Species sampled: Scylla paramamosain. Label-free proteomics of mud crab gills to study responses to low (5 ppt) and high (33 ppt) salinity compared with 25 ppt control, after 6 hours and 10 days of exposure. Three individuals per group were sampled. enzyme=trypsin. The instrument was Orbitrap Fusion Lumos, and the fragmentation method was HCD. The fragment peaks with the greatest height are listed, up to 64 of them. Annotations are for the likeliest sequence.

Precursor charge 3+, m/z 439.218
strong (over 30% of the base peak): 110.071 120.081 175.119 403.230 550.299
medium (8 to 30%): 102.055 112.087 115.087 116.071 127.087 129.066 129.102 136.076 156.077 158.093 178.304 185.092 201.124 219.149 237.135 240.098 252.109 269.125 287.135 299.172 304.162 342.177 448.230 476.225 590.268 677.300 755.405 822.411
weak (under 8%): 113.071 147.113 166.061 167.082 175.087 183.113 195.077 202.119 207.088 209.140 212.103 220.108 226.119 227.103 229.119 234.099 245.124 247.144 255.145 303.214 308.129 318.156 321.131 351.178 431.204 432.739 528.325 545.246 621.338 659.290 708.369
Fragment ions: y1 +R at 175.119; y2 +E at 304.162; y3 +V at 403.230; y3^2+ at 202.119; y4 +F at 550.299; y5 +A at 621.338; y6 +S at 708.369; y7 +N at 822.411; y1-17 at 158.093; y2-17 at 287.135; b2-18 at 240.098; b4-18 at 476.225; b5-18 at 590.268; b6-18 at 677.300; a1 at 102.055; internal-VE-28 at 201.124; internal-VH-28 at 209.140; internal-FV-28 at 219.149; internal-VE at 229.119; internal-VH at 237.135; internal-FV at 247.144; internal-HN at 252.109; internal-VHN at 351.178; imm(H) at 110.071; imm(R-17) at 112.087; imm(F) at 120.081
Proposed peptides:
#1 EQVHNSAFVER (prob. 99%)
Chemical formula: C56H86N18O19
Bonds covered: 7 of 10
Neutral mass: 1314.632 Da
Residues the ladder does not order: E1-H4